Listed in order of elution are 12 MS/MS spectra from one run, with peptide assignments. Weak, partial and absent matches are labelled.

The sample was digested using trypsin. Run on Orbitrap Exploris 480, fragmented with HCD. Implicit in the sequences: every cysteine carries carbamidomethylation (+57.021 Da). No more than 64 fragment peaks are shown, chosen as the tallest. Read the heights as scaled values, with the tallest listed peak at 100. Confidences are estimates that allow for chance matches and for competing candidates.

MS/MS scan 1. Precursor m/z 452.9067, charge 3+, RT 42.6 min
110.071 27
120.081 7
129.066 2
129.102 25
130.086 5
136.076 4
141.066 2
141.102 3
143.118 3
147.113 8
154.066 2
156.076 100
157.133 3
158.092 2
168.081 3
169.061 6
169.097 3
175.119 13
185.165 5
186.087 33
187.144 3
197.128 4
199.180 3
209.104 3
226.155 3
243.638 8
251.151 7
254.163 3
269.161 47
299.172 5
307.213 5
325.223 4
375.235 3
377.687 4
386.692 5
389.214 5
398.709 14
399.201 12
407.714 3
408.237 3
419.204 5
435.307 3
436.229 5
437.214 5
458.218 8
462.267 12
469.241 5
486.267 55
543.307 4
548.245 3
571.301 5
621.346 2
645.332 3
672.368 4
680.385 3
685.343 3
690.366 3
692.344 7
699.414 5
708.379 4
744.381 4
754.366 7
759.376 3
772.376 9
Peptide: RPGM[Oxidation]INSVPAE[Methyl]R
Est. probability: 85%
Elemental formula: C56H97N19O18S | Calculated mass: 1355.6980 Da | Bonds covered: 8 of 11 | Measured neutral mass: 1355.698 Da
Fragment matches: 486.27 (y4), 175.12 (y1), 772.38 (b7), 243.64 (y4++), 458.22 (b4), 754.37 (b7-H2O), 389.21 (y3), 571.30 (b5), 436.23 (b8++), 469.24 (y4-NH3), 386.69 (b7++), 377.69 (b7-H2O++), 672.37 (y6), 744.38 (a7), 543.31 (a5), 708.38 (b7-CH4SO), 685.34 (b6), 254.16 (b2), 158.09 (y1-NH3), 621.35 (b6-CH4SO)

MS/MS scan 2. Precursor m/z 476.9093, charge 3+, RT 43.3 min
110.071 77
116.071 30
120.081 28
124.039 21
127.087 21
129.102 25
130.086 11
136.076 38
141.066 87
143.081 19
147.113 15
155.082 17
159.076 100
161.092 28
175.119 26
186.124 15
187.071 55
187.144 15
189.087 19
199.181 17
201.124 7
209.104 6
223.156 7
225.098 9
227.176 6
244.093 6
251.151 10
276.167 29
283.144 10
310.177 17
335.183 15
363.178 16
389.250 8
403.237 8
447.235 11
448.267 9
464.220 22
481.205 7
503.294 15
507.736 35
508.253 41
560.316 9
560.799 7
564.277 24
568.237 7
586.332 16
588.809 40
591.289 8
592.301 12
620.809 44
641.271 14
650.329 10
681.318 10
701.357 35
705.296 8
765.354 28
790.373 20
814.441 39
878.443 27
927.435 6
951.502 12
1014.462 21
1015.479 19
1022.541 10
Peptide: STIISHDDIHYK
Est. probability: 99%
Elemental formula: C63H97N17O21 | Calculated mass: 1427.7045 Da | Bonds covered: 9 of 11 | Measured neutral mass: 1427.706 Da
Fragment matches: 110.07 (imm. H), 136.08 (imm. Y), 507.74 (y8++), 161.09 (a2), 129.10 (y1-H2O), 564.28 (y9++), 464.22 (y7++), 1014.46 (y8), 790.37 (y6), 189.09 (b2), 310.18 (y2), 147.11 (y1), 130.09 (y1-NH3), 447.24 (y3), 560.32 (y4), 481.21 (int HDDI), 927.44 (y7)

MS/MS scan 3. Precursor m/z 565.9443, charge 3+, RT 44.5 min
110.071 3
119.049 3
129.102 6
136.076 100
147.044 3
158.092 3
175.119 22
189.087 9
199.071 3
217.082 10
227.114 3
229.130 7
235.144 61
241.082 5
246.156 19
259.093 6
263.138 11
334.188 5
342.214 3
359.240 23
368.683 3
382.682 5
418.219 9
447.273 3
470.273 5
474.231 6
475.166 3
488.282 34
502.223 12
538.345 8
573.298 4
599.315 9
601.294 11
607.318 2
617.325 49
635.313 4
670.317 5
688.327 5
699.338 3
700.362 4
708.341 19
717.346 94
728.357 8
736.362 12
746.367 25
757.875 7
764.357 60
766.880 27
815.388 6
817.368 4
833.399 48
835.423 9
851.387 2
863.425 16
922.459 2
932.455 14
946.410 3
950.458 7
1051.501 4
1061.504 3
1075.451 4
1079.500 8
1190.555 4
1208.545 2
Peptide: not identified
Measured neutral mass: 1694.811 Da

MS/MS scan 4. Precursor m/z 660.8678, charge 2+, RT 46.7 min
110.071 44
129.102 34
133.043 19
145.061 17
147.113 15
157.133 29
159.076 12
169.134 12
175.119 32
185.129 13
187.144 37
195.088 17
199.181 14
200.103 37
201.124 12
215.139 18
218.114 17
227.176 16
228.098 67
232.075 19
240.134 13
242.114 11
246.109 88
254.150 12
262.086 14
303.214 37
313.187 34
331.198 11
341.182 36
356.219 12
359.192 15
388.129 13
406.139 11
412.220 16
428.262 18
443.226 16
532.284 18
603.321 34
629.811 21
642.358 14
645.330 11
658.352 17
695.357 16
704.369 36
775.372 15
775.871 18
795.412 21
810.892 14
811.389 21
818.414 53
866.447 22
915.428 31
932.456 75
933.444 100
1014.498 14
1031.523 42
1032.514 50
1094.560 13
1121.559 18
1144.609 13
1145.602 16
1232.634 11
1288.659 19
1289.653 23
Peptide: ILEVAHTEPGVR
Est. probability: 90%
Elemental formula: C58H97N17O18 | Calculated mass: 1319.7197 Da | Bonds covered: 7 of 11 | Measured neutral mass: 1319.721 Da
Fragment matches: 110.07 (imm. H), 175.12 (y1), 866.45 (y8), 795.41 (y7), 428.26 (y4), 658.35 (y6), 227.18 (b2), 199.18 (a2), 1094.56 (y10), 356.22 (b3)

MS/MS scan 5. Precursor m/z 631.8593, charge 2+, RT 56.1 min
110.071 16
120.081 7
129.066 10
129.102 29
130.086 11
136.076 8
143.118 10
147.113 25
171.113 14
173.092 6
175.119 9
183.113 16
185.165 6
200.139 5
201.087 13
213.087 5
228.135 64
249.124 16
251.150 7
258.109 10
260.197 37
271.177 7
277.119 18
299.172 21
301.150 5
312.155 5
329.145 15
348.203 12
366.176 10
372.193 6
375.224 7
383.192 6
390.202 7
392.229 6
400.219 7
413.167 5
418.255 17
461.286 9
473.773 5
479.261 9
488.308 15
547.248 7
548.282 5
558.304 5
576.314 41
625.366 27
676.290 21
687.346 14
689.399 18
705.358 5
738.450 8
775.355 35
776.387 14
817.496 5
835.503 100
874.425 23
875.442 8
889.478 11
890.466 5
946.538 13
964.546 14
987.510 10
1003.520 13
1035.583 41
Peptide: unassigned
Measured neutral mass: 1261.704 Da

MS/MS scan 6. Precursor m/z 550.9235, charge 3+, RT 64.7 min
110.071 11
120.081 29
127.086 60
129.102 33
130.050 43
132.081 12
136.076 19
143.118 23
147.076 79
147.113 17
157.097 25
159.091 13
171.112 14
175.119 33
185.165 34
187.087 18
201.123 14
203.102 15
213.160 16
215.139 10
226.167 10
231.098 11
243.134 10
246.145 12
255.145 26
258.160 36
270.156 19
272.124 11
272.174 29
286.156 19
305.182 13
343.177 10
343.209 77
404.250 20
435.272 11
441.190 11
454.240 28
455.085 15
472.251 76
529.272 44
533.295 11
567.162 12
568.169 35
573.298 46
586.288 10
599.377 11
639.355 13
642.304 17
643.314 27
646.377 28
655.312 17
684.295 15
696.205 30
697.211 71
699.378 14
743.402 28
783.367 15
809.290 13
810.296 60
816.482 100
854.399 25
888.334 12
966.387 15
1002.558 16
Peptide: VGDEIEIVGLTEAPR + an iron(III) ion in place of three protons (+52.911 Da) (site open)
Est. probability: 90%
Measured neutral mass: 1649.749 Da
Fragment matches: 343.21 (y3), 472.25 (y4), 573.30 (y5), 129.10 (a2), 175.12 (y1), 696.21 (b6), 272.17 (y2), 743.40 (y7), 454.24 (y4-H2O), 255.15 (y2-NH3), 157.10 (b2), 809.29 (b7), 567.16 (b5), 272.12 (b3)

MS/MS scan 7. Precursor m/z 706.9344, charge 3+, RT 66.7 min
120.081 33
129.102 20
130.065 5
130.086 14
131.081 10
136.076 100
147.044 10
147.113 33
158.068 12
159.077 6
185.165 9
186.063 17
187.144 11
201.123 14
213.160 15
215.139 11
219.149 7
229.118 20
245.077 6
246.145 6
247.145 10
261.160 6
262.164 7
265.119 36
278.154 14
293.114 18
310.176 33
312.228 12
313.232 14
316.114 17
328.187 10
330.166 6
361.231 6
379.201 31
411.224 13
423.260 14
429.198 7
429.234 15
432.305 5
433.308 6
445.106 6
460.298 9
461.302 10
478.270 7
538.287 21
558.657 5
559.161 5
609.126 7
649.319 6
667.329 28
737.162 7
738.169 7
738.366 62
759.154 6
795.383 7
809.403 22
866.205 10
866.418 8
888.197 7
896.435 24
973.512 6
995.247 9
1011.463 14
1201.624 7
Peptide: YEFDEEELDSAAEDLYK with an iron(III) ion in place of three protons (+52.911 Da); the site is not settled
Est. probability: 90%
Measured neutral mass: 2117.781 Da
Fragment matches: 136.08 (imm. Y), 738.37 (y6), 265.12 (a2), 310.18 (y2), 147.11 (y1), 120.08 (imm. F), 667.33 (y5), 896.44 (y8), 809.40 (y7), 538.29 (y4), 229.12 (int LD), 129.10 (y1-H2O), 293.11 (b2), 316.11 (int AED), 423.26 (y3), 1011.46 (y9), 130.09 (y1-NH3), 201.12 (int LD-CO), 866.21 (b6), 131.08 (int SA-CO), 995.25 (b7), 429.20 (int AEDL), 737.16 (b5), 159.08 (int SA), 245.08 (int ED), 649.32 (y5-H2O)

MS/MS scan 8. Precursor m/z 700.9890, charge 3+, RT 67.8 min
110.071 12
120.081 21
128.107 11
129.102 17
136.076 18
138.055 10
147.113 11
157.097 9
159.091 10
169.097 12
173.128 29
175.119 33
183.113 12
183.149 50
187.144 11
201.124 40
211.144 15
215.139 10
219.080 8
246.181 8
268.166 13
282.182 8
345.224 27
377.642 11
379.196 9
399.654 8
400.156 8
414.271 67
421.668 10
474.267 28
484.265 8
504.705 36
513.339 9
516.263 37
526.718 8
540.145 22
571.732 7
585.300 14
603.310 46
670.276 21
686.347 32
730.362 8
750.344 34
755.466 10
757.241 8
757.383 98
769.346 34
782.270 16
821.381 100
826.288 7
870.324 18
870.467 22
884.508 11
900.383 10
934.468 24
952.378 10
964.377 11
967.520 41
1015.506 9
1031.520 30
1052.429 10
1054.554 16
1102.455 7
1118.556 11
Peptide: VTITCEIISPIAM[Oxidation]EEGLR, carrying an iron(III) ion in place of three protons (+52.911 Da) at an undetermined site
Est. probability: 90%
Measured neutral mass: 2099.945 Da
Fragment matches: 821.38 (y7), 757.38 (y7-CH4SO), 603.31 (y5), 967.52 (y9-CH4SO), 201.12 (b2), 516.26 (y9++), 750.34 (y6), 175.12 (y1), 686.35 (y6-CH4SO), 1031.52 (y9), 173.13 (a2), 474.27 (y4), 345.22 (y3), 934.47 (y8), 870.47 (y8-CH4SO), 870.32 (b7), 1054.55 (y10-CH4SO), 585.30 (y5-H2O), 183.11 (b2-H2O), 1118.56 (y10), 1052.43 (b9-H2O), 757.24 (b6), 484.27 (y9-CH4SO++), 282.18 (int PIA)

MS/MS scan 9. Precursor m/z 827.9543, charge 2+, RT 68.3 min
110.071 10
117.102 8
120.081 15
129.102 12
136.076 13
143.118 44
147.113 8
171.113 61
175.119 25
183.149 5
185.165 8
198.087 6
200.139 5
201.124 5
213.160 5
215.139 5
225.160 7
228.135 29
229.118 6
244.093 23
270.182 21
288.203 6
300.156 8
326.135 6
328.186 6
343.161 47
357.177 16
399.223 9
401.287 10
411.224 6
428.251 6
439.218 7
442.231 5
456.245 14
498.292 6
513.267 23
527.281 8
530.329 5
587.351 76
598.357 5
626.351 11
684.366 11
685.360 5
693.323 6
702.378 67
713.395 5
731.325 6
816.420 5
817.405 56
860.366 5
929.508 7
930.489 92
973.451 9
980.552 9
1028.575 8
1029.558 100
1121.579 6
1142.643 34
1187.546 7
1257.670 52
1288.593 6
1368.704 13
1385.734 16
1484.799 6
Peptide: AVVQDIVLDN[Deamidated]GELLR
Est. probability: 99%
Elemental formula: C72H123N19O25 | Calculated mass: 1653.8938 Da | Bonds covered: 13 of 14 | Measured neutral mass: 1653.894 Da
Fragment matches: 1029.56 (y9), 930.49 (y8), 587.35 (y5), 702.38 (y6), 171.11 (b2), 817.41 (y7), 1257.67 (y11), 343.16 (int VQD), 143.12 (a2), 1142.64 (y10), 228.14 (int VQ), 175.12 (y1), 244.09 (int QD), 513.27 (b5), 270.18 (b3), 1385.73 (y12), 357.18 (int QDI), 456.25 (int VQDI), 1368.70 (y12-NH3), 626.35 (b6), 684.37 (y6-H2O), 401.29 (y3), 185.17 (int IV-CO), 300.16 (int GEL), 1484.80 (y13), 288.20 (y2), 328.19 (int DIV), 229.12 (int DI), 598.36 (a6), 442.23 (int VVQD), 213.16 (int IV), 530.33 (y4), 201.12 (int DI-CO), 200.14 (int VQ-CO)

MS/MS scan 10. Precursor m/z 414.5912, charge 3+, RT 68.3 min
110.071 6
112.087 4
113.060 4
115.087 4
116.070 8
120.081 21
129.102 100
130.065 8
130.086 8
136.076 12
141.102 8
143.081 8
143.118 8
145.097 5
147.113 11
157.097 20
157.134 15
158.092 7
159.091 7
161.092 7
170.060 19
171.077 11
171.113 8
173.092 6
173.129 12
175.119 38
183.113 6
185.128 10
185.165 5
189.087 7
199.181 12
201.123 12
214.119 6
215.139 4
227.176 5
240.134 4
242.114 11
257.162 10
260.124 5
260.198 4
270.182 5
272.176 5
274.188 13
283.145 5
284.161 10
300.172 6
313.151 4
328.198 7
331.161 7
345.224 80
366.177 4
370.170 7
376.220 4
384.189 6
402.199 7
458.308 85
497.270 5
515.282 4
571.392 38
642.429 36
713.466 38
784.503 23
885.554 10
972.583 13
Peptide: GVISTAAALIAVR
Est. probability: 99%
Elemental formula: C55H100N16O16 | Calculated mass: 1240.7503 Da | Bonds covered: 11 of 12 | Measured neutral mass: 1240.752 Da
Fragment matches: 129.10 (a2), 458.31 (y4), 345.22 (y3), 571.39 (y5), 713.47 (y7), 175.12 (y1), 642.43 (y6), 784.50 (y8), 157.10 (b2), 157.13 (int AL-CO), 972.58 (y10), 274.19 (y2), 199.18 (int LI-CO), 173.13 (int IS-CO), 201.12 (int IS), 242.11 (int STA-H2O), 171.08 (int ST-H2O), 885.55 (y9), 257.16 (y2-NH3), 185.13 (int AL), 143.12 (int AV-CO), 171.11 (int AV), 143.08 (int AA), 328.20 (y3-NH3), 331.16 (int STAA), 161.09 (int ST-CO), 189.09 (int ST), 158.09 (y1-NH3), 173.09 (int TA), 214.12 (int AAA), 183.11 (int IS-H2O), 260.12 (int STA), 145.10 (int TA-CO), 270.18 (b3), 227.18 (int LI), 115.09 (int AA-CO), 112.09 (imm. R-NH3)

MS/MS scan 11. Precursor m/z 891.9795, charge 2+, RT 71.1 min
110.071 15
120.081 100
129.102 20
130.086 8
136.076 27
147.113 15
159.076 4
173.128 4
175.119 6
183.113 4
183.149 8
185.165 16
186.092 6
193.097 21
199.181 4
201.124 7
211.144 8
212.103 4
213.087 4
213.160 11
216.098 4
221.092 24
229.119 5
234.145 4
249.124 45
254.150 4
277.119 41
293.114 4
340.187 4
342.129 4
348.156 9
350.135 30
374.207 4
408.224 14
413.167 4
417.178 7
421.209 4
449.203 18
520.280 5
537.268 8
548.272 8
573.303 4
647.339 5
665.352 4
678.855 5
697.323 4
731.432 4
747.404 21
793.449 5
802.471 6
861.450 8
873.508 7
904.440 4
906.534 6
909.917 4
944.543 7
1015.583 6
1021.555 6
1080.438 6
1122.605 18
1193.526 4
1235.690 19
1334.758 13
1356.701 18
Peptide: unassigned
Measured neutral mass: 1781.944 Da

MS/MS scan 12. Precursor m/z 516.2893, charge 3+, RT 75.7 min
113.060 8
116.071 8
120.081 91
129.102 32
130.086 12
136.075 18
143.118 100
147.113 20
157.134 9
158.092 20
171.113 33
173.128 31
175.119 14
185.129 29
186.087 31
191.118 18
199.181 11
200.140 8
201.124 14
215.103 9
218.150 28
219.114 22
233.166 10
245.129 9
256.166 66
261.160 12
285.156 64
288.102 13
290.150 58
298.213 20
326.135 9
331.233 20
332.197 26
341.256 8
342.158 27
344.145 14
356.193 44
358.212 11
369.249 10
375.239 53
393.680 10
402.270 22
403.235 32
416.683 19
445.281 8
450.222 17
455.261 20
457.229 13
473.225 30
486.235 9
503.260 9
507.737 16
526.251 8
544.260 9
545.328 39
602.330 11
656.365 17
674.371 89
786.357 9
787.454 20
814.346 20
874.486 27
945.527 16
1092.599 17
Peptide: AVNAVFASIEE[Methyl]ALAK
Est. probability: 90%
Elemental formula: C70H115N17O22 | Calculated mass: 1545.8403 Da | Bonds covered: 13 of 14 | Measured neutral mass: 1545.846 Da
Fragment matches: 143.12 (a2), 120.08 (imm. F), 674.37 (y6), 256.17 (int ALA), 285.16 (b3), 356.19 (b4), 545.33 (y5), 171.11 (b2), 129.10 (y1-H2O), 186.09 (int NA), 473.23 (int SIEE[Methyl]), 185.13 (int AL), 218.15 (y2), 874.49 (y8), 219.11 (int FA), 402.27 (y4), 787.45 (y7), 147.11 (y1), 455.26 (b5), 331.23 (y3), 158.09 (int NA-CO), 191.12 (int FA-CO), 1092.60 (y10), 656.37 (y6-H2O), 945.53 (y9), 201.12 (y2-NH3), 344.15 (int EE[Methyl]A), 457.23 (int IEE[Methyl]A), 130.09 (y1-NH3), 602.33 (b6), 157.13 (int AL-CO), 326.14 (int EE[Methyl]A-H2O), 215.10 (int E[Methyl]A), 200.14 (y2-H2O)